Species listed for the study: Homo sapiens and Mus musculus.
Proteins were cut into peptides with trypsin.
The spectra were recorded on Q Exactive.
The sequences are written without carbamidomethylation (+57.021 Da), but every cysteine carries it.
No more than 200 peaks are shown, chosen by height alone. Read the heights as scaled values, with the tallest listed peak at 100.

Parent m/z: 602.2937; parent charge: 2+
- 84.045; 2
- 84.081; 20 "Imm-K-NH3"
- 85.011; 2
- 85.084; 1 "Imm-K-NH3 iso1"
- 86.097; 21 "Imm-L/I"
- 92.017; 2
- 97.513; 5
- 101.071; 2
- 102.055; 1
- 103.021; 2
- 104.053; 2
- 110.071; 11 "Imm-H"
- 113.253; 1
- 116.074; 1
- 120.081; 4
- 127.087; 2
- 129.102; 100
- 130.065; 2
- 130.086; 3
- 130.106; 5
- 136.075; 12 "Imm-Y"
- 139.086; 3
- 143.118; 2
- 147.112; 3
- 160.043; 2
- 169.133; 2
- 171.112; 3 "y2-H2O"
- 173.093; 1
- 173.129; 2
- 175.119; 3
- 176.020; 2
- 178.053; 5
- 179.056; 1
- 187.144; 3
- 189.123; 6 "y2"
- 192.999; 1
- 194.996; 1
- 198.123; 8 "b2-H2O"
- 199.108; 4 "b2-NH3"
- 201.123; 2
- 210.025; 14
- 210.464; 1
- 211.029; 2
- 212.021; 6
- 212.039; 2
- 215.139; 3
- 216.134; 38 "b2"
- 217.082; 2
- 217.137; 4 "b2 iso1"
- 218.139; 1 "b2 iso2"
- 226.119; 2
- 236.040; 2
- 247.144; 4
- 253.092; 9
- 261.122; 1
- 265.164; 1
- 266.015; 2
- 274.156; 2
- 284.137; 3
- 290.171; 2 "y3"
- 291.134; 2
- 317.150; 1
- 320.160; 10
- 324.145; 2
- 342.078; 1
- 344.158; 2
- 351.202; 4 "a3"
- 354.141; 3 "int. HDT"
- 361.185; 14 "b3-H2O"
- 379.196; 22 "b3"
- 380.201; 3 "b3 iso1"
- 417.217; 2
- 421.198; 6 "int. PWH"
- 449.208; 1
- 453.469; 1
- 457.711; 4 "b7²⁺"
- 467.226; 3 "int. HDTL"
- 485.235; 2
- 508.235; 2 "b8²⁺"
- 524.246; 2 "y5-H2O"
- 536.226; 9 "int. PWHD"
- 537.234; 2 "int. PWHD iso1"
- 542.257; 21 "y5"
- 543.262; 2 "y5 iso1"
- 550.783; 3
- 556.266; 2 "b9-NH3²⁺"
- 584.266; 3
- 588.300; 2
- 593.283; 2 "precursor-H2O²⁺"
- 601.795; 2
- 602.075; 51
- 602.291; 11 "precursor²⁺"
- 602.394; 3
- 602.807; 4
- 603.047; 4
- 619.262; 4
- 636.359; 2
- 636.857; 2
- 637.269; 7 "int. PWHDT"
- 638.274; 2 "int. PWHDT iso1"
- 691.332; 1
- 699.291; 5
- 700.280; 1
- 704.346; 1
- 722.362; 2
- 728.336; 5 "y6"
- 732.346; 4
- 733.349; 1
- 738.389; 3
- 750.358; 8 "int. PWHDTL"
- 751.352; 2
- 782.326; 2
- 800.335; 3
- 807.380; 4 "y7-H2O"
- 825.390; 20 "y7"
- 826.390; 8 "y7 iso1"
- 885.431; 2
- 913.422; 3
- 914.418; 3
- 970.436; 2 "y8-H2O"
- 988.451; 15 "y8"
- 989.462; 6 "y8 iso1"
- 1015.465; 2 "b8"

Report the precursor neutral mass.
With 1.00728 as the proton mass, (m/z − 1.00728) × 2 = 1202.573 Da.

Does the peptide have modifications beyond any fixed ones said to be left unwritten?
No.

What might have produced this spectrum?
SKYPWHDTLG - 99%

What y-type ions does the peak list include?
y2, y3, y5, y6, y7 and y8.

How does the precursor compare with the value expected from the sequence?
From the calculated m/z, 602.2933, an error of +0.7 ppm follows.